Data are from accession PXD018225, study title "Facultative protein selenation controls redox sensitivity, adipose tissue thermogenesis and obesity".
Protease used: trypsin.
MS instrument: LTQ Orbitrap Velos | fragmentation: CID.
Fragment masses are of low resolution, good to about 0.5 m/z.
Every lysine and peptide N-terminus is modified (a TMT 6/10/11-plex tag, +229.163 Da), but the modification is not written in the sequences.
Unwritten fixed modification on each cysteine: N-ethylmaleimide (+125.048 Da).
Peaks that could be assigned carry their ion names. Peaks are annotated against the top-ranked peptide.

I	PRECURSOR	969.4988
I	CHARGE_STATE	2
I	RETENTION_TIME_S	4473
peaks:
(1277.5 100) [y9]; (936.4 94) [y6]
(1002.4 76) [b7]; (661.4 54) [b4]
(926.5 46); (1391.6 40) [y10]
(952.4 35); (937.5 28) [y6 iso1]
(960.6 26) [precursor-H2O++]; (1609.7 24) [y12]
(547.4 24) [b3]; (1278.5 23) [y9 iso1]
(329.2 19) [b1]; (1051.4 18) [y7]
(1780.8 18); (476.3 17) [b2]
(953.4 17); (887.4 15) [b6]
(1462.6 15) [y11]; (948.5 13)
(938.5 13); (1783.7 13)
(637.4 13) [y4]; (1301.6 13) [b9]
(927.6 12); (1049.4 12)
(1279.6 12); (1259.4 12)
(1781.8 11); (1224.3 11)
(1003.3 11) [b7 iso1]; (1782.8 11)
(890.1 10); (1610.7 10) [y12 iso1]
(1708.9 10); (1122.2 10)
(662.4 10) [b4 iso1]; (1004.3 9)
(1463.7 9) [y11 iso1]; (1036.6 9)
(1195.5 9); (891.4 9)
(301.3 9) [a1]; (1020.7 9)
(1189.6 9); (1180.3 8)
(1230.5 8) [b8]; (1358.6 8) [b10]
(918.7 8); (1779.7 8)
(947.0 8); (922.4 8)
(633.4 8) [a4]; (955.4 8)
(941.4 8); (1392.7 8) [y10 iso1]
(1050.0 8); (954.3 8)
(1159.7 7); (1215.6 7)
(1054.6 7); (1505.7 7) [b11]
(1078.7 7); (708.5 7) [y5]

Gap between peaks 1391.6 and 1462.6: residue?
For a gap of 71.0, the match is alanine (A), with residue mass 71.0.

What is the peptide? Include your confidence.
- VFANPEDCAGFGK | 99%

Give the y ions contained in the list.
y4, y5, y6, y7, y9, y10, y11 and y12.

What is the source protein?
Microsomal glutathione S-transferase 1 (Mgst1, Q91VS7), residues 43 to 55.

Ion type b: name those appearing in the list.
b1, b2, b3, b4, b6, b7, b8, b9, b10 and b11.